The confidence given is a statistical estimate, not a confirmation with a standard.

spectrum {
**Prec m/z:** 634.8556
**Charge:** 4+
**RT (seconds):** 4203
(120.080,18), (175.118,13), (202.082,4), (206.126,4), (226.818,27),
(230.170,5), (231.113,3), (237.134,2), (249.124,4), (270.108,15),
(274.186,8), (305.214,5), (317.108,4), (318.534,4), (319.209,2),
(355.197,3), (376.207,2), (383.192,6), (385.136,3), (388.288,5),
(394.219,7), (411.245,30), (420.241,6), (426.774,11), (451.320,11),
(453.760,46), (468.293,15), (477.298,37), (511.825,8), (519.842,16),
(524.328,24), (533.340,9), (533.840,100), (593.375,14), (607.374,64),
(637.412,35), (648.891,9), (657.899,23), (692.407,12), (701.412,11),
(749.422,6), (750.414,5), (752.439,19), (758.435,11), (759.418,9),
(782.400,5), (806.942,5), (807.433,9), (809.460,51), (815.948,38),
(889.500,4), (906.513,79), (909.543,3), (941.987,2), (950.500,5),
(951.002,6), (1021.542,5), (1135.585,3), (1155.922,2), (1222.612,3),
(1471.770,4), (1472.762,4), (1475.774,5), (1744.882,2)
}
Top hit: [TMTpro]-DK[TMTpro]TLFTSNDPGDLIHVR
Reliability: high
PTMs: a TMTpro tag on the N-terminus and a TMTpro tag on K2
Elemental formula: C100[13C]14H184N26[15N]4O34
Calculated mass: 2535.3942 Da
Precursor mass error: -0.4 ppm
Matched intensity: 84%
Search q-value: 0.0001
From protein: DNA 3'-5' helicase (pcrA, Q6MI36)
Taxon: Bdellovibrio bacteriovorus
Measured neutral mass: 2535.393 Da
Residues the ladder does not order: none
Labelled peaks: 120.080 [immonium F] | 175.118 [y1] | 202.082 [internal SN] | 206.126 [y3^2] | 231.113 [internal FT-18] | 237.134 [internal HV] | 249.124 [internal FT] | 270.108 [internal DPG] | 274.186 [y2] | 305.214 [intact tag] | 317.108 [internal SND] | 319.209 [y5^2] | 383.192 [internal PGDL] | 385.136 [internal DPGD] | 394.219 [y3-17] | 411.245 [y3] | 420.241 [b1] | 426.774 [b2^2] | 453.760 [y8^2] | 468.293 [b3-18^2] | 477.298 [b3^2] | 524.328 [y4] | 533.840 [b4^2] | 607.374 [b5^2] | 637.412 [y5] | 648.891 [b6-18^2] | 657.899 [b6^2] | 692.407 [b7-18^2] | 701.412 [b7^2] | 749.422 [b8-18^2] | 752.439 [y6] | 758.435 [b8^2] | 806.942 [b9-18^2] | 807.433 [b9-17^2] | 809.460 [y7] | 815.948 [b9^2] | 906.513 [y8] | 941.987 [b12-17^2] | 950.500 [b12^2] | 951.002 [b12^2 M+1] | 1021.542 [y9] | 1135.585 [y10] | 1222.612 [y11]

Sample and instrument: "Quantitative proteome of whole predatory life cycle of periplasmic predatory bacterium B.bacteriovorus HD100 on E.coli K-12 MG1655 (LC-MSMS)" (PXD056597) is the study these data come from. This one is from Bdellovibrio bacteriovorus HD100. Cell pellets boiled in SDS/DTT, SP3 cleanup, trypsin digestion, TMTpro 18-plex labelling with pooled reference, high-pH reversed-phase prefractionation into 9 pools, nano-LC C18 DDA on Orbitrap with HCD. Experimental condition: strain: HD100 and K-12 MG1655; material: cell pellet; genotype: wild type; medium: Ca/HEPES buffer. Enzyme used for proteolysis: trypsin. Instrument used: Orbitrap Fusion Lumos.